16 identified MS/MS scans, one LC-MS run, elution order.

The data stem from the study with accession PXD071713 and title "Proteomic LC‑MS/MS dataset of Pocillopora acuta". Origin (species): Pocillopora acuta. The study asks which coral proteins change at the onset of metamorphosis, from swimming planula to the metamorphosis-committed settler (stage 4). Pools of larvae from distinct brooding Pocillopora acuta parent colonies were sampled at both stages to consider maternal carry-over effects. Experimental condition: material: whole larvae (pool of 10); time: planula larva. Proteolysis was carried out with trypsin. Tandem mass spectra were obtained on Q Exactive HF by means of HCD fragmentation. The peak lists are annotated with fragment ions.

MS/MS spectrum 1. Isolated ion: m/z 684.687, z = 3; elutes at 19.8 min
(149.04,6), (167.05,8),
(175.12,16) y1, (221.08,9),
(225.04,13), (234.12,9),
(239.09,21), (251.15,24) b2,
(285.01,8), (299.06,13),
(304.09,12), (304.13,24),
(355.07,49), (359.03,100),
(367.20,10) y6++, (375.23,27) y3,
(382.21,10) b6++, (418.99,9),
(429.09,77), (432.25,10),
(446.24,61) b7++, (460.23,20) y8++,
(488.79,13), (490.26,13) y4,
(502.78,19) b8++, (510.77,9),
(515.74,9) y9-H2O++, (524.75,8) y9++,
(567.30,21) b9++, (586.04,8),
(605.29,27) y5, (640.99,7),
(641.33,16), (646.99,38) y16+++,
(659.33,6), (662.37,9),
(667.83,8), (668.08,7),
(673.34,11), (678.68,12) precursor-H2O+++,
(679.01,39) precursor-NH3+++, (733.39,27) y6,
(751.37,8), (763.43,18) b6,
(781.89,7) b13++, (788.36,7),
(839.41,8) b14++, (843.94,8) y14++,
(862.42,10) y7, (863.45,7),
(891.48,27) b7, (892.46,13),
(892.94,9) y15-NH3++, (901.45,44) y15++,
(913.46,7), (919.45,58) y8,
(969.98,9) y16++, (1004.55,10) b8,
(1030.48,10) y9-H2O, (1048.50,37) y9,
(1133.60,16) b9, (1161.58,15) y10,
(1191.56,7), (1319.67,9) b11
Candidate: LHDRIQQLEGEKDDLSR (99%)
Source protein: Uncharacterized protein (pdam_00001018, A0A3M6T619)

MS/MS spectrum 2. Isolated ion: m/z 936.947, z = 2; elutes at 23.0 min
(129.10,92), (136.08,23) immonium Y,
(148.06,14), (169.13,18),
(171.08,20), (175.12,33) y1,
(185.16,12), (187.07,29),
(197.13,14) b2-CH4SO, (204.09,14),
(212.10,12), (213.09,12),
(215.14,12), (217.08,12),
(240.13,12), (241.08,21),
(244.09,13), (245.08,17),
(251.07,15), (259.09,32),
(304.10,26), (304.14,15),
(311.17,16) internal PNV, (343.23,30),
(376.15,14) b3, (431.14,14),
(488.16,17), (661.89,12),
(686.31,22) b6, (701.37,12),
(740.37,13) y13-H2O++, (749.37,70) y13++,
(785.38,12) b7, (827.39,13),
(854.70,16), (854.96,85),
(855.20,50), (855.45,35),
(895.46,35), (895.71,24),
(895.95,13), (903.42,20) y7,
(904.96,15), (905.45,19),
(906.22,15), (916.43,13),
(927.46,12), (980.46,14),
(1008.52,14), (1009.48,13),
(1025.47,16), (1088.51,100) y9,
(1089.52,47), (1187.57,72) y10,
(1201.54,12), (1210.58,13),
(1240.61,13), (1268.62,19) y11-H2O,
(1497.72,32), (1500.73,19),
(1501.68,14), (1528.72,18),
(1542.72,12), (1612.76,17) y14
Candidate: IM(+15.99)DPNVVGQEHYEVAR (90%)

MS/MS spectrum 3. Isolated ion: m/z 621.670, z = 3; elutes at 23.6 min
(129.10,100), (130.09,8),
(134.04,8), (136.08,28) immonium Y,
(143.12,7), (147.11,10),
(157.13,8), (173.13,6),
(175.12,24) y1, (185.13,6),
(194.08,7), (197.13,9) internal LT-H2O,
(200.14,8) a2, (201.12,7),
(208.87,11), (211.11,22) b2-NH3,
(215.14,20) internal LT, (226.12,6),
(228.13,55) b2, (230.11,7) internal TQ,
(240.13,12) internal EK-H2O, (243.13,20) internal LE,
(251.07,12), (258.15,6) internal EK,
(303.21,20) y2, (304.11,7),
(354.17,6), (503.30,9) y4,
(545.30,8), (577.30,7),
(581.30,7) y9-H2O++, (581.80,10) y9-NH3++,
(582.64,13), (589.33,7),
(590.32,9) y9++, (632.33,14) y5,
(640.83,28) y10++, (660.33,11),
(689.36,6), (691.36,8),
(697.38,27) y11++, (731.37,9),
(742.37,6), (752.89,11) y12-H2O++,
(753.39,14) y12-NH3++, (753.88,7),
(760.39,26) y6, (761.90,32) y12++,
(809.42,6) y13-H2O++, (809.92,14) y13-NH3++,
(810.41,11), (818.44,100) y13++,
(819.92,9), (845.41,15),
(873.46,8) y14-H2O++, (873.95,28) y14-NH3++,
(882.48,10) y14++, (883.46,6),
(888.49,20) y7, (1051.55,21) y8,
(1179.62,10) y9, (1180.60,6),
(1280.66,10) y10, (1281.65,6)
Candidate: VQLELTQYKQEAEKR (99%)
Source protein: Myosin motor domain-containing protein (pdam_00004233, A0A3M6UH47)

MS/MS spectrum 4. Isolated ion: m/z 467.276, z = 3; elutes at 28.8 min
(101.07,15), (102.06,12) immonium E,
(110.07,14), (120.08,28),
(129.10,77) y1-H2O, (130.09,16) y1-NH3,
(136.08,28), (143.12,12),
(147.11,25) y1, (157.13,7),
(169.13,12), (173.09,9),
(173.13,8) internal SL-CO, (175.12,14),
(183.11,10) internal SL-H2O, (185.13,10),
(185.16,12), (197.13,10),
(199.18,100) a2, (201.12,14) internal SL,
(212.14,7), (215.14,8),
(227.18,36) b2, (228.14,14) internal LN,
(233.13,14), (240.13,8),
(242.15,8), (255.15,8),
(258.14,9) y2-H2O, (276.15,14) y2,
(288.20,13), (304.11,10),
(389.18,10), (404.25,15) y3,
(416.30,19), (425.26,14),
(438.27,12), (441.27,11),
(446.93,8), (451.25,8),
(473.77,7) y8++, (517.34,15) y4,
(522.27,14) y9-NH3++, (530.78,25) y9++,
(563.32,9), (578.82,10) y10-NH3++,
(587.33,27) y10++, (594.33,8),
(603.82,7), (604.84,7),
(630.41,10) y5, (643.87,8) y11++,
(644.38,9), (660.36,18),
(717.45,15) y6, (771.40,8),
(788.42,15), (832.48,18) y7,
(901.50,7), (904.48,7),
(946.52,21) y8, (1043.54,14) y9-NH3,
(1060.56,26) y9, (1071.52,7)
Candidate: ILLNNDSLLKEK (99%)

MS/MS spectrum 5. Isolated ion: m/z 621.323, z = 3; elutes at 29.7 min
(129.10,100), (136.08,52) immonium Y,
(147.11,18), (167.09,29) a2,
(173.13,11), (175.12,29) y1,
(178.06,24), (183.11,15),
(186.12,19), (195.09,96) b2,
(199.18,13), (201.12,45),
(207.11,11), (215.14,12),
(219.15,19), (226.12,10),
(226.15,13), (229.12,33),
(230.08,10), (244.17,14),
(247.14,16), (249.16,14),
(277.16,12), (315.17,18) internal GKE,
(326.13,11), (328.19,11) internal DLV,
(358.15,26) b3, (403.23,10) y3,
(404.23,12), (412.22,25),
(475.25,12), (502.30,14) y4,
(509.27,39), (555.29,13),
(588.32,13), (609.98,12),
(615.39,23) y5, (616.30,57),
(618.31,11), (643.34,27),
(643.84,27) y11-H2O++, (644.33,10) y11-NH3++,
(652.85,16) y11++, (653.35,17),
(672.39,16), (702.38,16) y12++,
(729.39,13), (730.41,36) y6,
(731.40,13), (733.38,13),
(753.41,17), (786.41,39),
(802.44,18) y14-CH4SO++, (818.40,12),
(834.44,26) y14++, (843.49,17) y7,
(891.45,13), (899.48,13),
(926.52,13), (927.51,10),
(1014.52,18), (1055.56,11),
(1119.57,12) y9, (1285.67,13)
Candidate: GHYTVGKEM(+15.99)IDLVLDR (99%)

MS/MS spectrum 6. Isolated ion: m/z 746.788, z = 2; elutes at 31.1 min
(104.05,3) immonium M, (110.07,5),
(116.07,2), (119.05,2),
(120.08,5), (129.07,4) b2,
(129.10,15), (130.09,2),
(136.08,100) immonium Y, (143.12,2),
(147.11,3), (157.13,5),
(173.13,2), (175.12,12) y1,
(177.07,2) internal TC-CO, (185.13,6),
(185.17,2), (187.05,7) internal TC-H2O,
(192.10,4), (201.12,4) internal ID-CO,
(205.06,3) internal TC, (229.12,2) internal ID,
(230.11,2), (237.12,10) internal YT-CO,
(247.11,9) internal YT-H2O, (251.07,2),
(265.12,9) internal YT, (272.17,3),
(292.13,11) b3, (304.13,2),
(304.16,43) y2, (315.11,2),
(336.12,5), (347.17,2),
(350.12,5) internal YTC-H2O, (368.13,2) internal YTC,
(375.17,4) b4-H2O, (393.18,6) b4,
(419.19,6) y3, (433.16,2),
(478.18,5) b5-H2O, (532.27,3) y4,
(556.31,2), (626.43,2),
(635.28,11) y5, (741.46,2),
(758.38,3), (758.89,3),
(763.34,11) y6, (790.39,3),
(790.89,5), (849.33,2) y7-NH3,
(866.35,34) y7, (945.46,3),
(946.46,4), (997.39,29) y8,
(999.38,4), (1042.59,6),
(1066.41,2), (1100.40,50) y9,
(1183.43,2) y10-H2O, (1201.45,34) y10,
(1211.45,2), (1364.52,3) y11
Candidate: GAYTCMCQCIDER (90%)

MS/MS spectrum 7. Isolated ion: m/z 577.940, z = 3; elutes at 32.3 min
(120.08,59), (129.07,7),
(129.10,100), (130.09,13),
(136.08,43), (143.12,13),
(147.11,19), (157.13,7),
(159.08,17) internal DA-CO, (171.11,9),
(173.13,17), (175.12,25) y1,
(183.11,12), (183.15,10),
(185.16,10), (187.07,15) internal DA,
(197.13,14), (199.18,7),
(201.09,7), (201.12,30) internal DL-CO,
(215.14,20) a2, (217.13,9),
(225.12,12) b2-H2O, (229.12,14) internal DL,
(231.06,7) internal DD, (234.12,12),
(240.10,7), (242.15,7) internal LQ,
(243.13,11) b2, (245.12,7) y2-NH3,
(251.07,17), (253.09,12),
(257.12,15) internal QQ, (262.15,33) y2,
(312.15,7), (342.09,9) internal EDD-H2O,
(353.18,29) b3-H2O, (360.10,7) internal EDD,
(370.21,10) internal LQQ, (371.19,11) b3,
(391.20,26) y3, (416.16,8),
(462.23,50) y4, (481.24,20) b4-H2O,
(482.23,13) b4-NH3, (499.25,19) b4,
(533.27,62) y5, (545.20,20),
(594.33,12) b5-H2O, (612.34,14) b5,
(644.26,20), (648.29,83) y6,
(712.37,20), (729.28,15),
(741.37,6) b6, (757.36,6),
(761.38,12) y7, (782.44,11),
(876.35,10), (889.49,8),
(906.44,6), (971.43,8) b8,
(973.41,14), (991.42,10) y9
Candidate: ELQQIEDDLDAAESR (99%)
Source protein: Tropomyosin (pdam_00000811, A0A3M6TVE0)

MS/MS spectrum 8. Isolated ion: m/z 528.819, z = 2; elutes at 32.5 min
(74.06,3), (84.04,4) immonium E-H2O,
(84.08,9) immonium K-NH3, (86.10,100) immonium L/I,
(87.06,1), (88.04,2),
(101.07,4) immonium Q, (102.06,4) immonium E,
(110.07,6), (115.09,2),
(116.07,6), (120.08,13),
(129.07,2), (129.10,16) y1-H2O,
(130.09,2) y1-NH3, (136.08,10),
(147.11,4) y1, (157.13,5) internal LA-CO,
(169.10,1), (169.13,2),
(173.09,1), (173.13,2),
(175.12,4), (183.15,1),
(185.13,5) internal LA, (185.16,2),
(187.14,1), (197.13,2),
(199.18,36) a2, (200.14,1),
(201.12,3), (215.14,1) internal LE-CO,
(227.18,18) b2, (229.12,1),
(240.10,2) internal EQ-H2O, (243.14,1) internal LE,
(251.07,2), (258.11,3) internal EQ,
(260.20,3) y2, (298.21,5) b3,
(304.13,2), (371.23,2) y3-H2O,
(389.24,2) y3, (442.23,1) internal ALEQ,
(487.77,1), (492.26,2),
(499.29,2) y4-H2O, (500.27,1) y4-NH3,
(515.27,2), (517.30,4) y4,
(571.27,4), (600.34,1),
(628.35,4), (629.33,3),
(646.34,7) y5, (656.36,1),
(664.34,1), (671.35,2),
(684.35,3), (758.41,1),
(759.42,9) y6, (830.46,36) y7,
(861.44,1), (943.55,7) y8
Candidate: ILALEQELK (99%)

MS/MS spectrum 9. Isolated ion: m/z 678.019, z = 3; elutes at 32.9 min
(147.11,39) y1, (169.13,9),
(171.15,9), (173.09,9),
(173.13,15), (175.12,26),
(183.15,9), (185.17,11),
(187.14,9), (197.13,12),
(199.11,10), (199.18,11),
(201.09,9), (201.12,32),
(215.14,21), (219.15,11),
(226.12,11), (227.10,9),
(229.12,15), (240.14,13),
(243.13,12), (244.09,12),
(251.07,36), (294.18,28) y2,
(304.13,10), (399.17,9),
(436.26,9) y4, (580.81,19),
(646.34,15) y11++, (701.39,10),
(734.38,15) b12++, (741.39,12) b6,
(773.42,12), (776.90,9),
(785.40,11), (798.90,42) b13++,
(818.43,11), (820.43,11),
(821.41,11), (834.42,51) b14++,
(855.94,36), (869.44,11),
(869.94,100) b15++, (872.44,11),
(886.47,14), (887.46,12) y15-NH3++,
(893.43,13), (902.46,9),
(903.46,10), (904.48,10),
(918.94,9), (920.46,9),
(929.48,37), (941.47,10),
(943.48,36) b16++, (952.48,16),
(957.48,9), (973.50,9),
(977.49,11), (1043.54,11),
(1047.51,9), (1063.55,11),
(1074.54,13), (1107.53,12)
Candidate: (+42.01)-AQRLTEAQREEIEAAFK (90%)
Source protein: EF-hand domain-containing protein (pdam_00014567, A0A3M6TPH9)

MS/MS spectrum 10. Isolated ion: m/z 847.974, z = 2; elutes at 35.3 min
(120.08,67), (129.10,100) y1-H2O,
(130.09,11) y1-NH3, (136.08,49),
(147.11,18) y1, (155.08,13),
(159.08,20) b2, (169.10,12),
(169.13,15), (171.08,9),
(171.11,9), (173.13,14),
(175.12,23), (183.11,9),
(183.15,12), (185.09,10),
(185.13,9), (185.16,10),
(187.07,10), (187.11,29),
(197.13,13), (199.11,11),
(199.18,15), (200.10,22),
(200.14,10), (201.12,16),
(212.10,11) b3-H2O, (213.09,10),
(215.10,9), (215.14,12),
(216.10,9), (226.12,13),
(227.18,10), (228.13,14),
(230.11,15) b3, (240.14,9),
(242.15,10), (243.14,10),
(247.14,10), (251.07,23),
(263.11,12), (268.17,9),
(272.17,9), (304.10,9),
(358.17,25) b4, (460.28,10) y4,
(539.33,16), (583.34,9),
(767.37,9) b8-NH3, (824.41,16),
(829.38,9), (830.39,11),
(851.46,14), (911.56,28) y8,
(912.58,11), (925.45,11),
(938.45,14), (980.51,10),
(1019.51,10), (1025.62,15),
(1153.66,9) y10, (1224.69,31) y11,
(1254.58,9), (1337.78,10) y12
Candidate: SAAQIAQNPQLLAELK (99%)

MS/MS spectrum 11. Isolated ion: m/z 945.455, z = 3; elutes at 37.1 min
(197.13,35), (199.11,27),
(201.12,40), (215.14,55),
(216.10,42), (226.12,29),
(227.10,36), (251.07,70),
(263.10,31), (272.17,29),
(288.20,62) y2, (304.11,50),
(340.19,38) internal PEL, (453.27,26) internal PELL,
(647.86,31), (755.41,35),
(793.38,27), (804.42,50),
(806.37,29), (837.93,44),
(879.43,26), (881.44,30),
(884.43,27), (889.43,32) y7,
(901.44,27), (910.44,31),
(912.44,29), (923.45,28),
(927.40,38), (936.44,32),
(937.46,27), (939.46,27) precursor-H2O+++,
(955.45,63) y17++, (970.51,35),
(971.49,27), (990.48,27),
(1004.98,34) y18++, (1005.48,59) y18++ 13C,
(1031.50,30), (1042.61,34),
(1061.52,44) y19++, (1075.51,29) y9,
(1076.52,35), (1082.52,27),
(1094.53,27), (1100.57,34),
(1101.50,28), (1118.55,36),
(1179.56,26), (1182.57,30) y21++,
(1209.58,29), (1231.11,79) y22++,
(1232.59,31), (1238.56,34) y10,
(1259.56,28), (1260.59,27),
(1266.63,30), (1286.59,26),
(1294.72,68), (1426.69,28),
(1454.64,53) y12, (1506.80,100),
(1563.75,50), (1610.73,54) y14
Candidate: ASSQPELLVAEVGVSEYGEKENDDLR (90%)
Source protein: ERp29 N-terminal domain-containing protein (pdam_00020805, A0A3M6UCW3)

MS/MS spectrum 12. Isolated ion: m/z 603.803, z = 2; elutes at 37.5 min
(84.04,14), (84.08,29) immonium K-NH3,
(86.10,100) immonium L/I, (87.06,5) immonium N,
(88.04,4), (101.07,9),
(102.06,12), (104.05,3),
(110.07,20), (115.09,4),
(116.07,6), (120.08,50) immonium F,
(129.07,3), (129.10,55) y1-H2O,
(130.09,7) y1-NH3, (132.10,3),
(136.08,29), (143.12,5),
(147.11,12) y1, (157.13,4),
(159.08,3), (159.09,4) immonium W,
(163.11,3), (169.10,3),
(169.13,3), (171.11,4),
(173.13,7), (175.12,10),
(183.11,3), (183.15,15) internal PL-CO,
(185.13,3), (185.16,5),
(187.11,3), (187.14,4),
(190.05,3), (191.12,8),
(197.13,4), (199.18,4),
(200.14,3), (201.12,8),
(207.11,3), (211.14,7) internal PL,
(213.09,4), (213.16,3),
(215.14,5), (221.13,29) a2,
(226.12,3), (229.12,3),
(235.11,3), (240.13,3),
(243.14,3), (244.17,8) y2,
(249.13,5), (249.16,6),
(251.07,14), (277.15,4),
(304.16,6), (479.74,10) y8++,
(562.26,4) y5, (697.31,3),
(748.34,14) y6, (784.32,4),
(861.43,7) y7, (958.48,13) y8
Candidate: TFPLWNTCPK (90%)

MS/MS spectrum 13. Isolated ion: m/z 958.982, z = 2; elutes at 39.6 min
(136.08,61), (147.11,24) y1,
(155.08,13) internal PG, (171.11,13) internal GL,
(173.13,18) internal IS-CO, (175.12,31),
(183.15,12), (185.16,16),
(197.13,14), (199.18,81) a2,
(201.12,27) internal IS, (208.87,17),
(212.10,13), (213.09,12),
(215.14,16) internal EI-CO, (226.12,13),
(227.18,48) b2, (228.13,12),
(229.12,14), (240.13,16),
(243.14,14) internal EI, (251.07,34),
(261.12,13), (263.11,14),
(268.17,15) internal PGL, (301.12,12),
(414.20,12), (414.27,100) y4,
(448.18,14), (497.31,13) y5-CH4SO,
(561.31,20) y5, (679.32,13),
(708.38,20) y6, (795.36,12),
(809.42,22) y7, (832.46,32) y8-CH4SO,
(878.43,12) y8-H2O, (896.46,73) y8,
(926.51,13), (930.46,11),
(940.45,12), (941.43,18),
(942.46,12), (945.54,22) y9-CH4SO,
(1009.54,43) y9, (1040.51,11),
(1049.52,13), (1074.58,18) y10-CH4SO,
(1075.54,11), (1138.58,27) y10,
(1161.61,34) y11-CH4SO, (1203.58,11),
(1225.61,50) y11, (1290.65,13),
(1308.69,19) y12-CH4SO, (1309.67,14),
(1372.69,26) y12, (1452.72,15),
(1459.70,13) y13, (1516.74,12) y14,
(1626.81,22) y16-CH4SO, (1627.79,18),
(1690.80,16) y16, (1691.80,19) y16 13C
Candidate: LISSGSFSEISTFM(+15.99)PGLK (90%)
Source protein: Protein transport protein Sec31A (PMEA_00034906, A0AAU9W859)

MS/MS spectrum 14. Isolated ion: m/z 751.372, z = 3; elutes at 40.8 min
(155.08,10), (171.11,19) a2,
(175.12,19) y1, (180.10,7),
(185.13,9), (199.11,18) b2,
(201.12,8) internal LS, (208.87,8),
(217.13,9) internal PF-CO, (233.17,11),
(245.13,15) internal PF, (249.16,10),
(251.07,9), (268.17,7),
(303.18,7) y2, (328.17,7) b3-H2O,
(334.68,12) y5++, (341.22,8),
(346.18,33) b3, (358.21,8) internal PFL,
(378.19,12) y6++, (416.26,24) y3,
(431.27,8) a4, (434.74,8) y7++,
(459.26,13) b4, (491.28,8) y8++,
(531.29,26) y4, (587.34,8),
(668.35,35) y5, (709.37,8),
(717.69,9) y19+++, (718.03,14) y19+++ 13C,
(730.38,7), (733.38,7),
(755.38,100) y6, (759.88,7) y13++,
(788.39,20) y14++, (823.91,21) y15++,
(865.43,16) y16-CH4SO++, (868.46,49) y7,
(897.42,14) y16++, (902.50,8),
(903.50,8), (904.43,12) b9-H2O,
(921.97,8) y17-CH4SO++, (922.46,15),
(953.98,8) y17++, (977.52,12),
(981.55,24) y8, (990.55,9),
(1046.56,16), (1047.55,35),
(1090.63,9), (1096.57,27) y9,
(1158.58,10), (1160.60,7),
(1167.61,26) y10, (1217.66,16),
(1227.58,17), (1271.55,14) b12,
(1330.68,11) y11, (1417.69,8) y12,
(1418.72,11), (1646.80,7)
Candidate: TPFLM(+15.99)AGTSYADLLSHDIQR (99%)
Source protein: Trifunctional enzyme subunit beta, mitochondrial (PMEA_00003639, A0AAU9WAQ3)

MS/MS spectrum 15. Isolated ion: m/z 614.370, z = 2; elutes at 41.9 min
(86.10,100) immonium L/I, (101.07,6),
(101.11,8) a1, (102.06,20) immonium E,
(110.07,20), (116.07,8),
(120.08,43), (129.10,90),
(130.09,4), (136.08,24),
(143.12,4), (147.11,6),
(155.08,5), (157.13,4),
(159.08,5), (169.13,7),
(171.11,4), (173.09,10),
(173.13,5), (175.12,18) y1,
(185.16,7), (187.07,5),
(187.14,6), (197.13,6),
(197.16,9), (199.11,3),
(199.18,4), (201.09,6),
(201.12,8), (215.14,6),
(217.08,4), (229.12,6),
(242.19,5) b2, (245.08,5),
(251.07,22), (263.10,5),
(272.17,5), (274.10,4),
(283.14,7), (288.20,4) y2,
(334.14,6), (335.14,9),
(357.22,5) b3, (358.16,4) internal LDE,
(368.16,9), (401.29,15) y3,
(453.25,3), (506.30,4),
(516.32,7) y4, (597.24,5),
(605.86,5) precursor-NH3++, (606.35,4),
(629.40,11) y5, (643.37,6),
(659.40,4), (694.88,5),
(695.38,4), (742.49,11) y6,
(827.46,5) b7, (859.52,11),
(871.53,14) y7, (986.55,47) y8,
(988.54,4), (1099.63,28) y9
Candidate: KLDELLDLIR (99%)
Source protein: Fibrinogen C-terminal domain-containing protein (PMEA_00019399, A0AAU9X9I2)

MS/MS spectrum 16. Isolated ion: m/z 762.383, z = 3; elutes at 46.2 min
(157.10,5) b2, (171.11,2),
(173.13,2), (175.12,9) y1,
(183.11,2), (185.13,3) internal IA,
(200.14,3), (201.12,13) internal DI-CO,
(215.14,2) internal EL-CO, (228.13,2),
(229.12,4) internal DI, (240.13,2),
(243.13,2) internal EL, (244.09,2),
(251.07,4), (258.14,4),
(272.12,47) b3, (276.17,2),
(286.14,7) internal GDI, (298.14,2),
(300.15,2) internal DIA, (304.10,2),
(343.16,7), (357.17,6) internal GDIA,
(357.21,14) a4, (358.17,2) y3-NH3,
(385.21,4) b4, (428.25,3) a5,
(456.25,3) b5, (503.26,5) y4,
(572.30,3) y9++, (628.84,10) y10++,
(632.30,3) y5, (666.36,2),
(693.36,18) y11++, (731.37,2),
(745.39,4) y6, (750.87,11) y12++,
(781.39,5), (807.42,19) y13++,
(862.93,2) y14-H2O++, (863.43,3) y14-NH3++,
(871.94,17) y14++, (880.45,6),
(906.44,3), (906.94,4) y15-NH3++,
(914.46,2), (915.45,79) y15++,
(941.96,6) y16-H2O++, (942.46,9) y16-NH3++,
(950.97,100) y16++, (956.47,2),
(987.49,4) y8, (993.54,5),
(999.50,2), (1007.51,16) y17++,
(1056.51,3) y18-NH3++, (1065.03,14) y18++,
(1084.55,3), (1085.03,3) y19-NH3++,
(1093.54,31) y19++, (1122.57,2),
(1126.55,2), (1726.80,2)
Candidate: VGDIASELDELRNQLEQAER (99%)
Source protein: Myosin motor domain-containing protein (pdam_00004233, A0A3M6UH47)